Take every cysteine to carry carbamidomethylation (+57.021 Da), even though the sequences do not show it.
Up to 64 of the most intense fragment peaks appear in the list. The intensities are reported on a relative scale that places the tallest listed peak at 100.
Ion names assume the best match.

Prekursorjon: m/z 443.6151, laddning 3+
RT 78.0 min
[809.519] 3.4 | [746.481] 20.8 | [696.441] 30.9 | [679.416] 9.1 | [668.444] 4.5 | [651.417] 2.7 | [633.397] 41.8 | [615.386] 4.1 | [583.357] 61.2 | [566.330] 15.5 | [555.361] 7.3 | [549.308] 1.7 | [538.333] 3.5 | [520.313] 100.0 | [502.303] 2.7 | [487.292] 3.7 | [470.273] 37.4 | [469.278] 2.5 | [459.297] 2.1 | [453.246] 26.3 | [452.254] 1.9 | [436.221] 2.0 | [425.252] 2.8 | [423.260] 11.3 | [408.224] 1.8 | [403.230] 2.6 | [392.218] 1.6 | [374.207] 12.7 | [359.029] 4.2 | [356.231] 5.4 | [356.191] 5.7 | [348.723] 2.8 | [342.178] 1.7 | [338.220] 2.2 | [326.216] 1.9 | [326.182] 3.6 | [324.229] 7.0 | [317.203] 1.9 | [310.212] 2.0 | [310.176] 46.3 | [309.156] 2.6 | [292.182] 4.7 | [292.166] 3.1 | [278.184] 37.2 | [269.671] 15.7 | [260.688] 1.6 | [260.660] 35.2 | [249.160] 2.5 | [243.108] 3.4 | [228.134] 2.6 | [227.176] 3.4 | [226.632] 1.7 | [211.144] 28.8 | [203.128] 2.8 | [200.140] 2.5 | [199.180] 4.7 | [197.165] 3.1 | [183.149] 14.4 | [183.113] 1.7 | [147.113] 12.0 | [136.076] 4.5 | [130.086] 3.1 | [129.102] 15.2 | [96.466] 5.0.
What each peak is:
- 147.11: y1 +K
- 310.18: y2 +Y
- 423.26: y3 +L
- 520.31: y4 +P
- 260.66: y4++
- 633.40: y5 +L
- 317.20: y5++
- 746.48: y6 +L
- 356.23: b3 +KVQ
- 470.27: b4 +N
- 583.36: b5 +I
- 292.18: b5++
- 696.44: b6 +L
- 348.72: b6++
- 809.52: b7 +L
- 129.10: y1-H2O
- 130.09: y1-NH3
- 292.17: y2-H2O
- 502.30: y4-H2O
- 211.14: b2-NH3
- 338.22: b3-H2O
- 453.25: b4-NH3
- 226.63: b4-H2O++
- 566.33: b5-NH3
- 679.42: b6-NH3
- 555.36: a5
- 668.44: a6
- 199.18: int. IL-CO
- 200.14: int. VQ-CO
- 227.18: int. IL
- 228.13: int. VQ
- 243.11: int. QN
- 324.23: int. LLP
- 342.18: int. VQN
- 356.19: int. QNI
- 374.21: int. PLY
- 469.28: int. QNIL
- 487.29: int. LPLY
- 136.08: immonium Y
Sequence: KVQNILLPLYK, high, 99%
Mass error: +0.5 ppm; Share of listed intensity explained: 82%; Bonds covered: 8 of 10; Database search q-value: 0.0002; Measured neutral mass: 1327.823 Da; Order not shown by the fragments: K1-Q3

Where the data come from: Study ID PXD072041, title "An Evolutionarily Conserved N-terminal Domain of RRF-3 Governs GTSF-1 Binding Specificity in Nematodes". The study's record names Caenorhabditis briggsae and Pristionchus pacificus. The proteins had been digested by trypsin. Instrument = Q Exactive Plus; fragmentation = HCD.